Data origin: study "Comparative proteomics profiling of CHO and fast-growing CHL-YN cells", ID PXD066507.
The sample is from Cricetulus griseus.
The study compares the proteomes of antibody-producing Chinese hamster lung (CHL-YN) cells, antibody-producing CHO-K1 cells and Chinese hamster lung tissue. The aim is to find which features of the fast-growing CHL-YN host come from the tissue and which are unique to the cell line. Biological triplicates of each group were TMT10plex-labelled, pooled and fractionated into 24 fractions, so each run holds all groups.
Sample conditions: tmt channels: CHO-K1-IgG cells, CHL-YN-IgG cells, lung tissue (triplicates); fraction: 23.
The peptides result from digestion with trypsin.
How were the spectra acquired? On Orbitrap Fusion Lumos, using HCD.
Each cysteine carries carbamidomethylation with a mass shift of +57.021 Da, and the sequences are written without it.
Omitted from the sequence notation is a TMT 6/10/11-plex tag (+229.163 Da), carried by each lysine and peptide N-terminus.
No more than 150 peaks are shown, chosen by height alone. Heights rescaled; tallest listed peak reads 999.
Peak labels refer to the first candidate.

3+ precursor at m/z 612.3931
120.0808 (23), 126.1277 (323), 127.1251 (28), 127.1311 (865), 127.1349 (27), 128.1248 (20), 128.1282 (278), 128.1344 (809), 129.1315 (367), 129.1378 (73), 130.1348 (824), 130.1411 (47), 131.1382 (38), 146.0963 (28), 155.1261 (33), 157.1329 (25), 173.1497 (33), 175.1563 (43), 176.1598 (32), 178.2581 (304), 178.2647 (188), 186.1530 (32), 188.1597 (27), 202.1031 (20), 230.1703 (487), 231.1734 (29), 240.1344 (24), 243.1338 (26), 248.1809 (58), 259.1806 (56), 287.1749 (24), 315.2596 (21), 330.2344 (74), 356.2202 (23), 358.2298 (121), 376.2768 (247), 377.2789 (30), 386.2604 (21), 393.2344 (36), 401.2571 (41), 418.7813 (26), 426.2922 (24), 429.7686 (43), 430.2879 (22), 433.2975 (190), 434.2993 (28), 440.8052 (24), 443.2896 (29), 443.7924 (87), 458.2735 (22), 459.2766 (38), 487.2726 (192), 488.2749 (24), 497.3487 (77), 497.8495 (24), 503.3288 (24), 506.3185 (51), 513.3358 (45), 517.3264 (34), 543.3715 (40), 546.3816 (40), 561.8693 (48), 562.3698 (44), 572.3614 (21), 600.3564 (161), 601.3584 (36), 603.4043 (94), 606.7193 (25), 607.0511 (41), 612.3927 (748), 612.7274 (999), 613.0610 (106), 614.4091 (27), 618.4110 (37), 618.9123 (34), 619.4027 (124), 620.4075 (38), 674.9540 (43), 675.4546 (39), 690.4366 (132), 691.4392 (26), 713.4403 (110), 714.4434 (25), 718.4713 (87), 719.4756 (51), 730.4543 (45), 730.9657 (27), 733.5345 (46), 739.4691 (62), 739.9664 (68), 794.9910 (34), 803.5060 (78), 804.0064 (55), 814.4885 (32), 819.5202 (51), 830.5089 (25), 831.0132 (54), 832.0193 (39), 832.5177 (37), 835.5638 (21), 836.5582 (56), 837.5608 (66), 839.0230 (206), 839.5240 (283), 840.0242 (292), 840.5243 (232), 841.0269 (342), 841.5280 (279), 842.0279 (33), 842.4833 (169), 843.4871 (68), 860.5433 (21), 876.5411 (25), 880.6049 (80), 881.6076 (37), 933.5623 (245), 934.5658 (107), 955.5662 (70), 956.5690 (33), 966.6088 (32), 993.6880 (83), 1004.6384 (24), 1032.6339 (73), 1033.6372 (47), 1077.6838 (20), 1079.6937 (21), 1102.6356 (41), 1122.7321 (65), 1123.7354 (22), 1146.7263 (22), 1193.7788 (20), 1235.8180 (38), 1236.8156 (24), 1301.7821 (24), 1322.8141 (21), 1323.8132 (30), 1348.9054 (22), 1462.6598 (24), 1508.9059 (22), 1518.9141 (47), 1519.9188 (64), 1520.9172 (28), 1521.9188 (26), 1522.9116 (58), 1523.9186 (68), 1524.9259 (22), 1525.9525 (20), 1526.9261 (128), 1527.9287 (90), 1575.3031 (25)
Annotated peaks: y1 +K = 376.2768, y2 +K = 733.5345, y3 +F = 880.6049, y3^2 = 440.8052, y4 +L = 993.6880, y4^2 = 497.3487, y5 +E = 1122.7321, y5^2 = 561.8693, y6 +L = 1235.8180, y6^2 = 618.4110, y7 +L = 1348.9054, y7^2 = 674.9540, y8^2 +E = 739.4691, b1 +Q = 358.2298, b2 +E = 487.2726, b3 +L = 600.3564, b4 +L = 713.4403, b5 +E = 842.4833, b6 +L = 955.5662, b7 +F = 1102.6356, b8^2 +K = 730.4543, y8-NH3^2 = 730.9657, a1 = 330.2344, a2 = 459.2766, a3 = 572.3614, a5 = 814.4885, parent-NH3^3 = 606.7193, parent^3 = 612.3927, internal ELL = 356.2202, imm(F) = 120.0808, whole tag = 230.1703, reporter = 126.1277, reporter = 127.1251, reporter = 127.1311, reporter = 127.1349, reporter = 128.1248, reporter = 128.1282, reporter = 128.1344, reporter = 129.1315, reporter = 129.1378, reporter = 130.1348, reporter = 130.1411, reporter = 131.1382, whole tag iso1 = 231.1734, y1 iso1 = 377.2789, b2 iso1 = 488.2749, y4^2 iso1 = 497.8495, y5^2 iso1 = 562.3698, b3 iso1 = 601.3584, parent-NH3^3 iso1 = 607.0511, parent^3 iso1 = 612.7274, parent^3 iso2 = 613.0610, y6^2 iso1 = 618.9123, y7^2 iso1 = 675.4546, b4 iso1 = 714.4434, y8^2 iso1 = 739.9664, b5 iso1 = 843.4871, y3 iso1 = 881.6076, b6 iso1 = 956.5690, y5 iso1 = 1123.7354, y6 iso1 = 1236.8156
Suggested sequence: QELLELFKK (prob. 99%)
Monoisotopic mass: 1834.1537 Da
Precursor error: +2.1 ppm
Backbone bonds with an ion: 8 of 8
Measured neutral mass: 1834.157 Da
Stretches of unproven order: none